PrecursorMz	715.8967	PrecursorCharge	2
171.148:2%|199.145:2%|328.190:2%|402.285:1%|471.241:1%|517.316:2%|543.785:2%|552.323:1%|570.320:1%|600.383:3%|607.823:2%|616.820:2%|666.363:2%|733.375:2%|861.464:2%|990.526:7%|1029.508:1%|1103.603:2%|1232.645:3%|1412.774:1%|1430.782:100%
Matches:
1) VVELEKTDDVKR: firm, 99%
PTMs: none; Chemical formula: C61H107N17O22; Precursor error: +0.8 ppm; Share of listed intensity explained: 95%; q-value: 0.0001; Precursor neutral mass: 1429.779 Da; Residues the ladder does not order: T7-D8, V10-R12
Fragment ions:
ion	m/z
parent	1430.782
y8	990.526
y10	1232.645
y6	733.375
y9	1103.603
b2	199.145
y10-H2O 2+	607.823
y10 2+	616.820
y7	861.464
a2	171.148
b3	328.190
y4	517.316
y9-NH3 2+	543.785
y11 2+	666.363
y3	402.285
b5	570.320
b9	1029.508

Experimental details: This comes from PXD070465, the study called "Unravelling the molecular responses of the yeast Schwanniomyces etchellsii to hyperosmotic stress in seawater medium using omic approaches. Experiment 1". Experimental condition: organism: Schwanniomyces etchellsii; strain: CECT 11406; material: yeast cells. The digesting enzyme was trypsin. What were the spectra measured on? TripleTOF 6600+.